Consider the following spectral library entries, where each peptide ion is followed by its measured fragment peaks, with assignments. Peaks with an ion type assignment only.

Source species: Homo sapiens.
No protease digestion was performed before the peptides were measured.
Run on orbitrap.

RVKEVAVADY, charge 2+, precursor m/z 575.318
(84.045, 10) Imm-E-H2O
(84.081, 64) Imm-K-NH3
(88.040, 5) Imm-D
(112.087, 7) Imm-R-NH3
(136.076, 100) Imm-Y
(182.082, 99) y1+
(279.096, 7) y2-H2O+
(286.140, 5) int(VAD)
(297.108, 50) y2+
(513.312, 8) b4+
(612.385, 20) b5+
(655.423, 5) a6+
(683.421, 59) b6+
(754.496, 38) a7+
(782.490, 52) b7+
(825.531, 26) a8+
(853.532, 34) b8+
(968.552, 43) b9+
Confidence: confident

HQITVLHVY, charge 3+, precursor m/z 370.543
(84.046, 2) Imm-Q-NH3
(86.097, 45) Imm-L/I
(101.072, 2) Imm-Q
(110.072, 100) Imm-H
(136.076, 20) Imm-Y
(182.082, 4) y1+
(209.141, 16) int(HV-CO)
(223.155, 10) int(LH-CO)
(237.135, 21) int(HV)
(240.632, 8) b4++
(242.150, 2) int(QI)
(248.114, 12) b2-H2O+
(249.098, 19) b2-NH3+
(251.151, 76) int(LH)
(266.125, 60) b2+
(281.151, 2) y2+
(350.220, 77) int(VLH)
(361.198, 39) b3-H2O+
(379.209, 33) b3+
(418.210, 17) y3+
(449.288, 8) int(VLHV)
(462.246, 31) b4-H2O+
(480.256, 12) b4+
(531.290, 16) y4+
(630.361, 5) y5+
(674.398, 3) b6-H2O+
(1109.613, 25) precursor+
Confidence: confident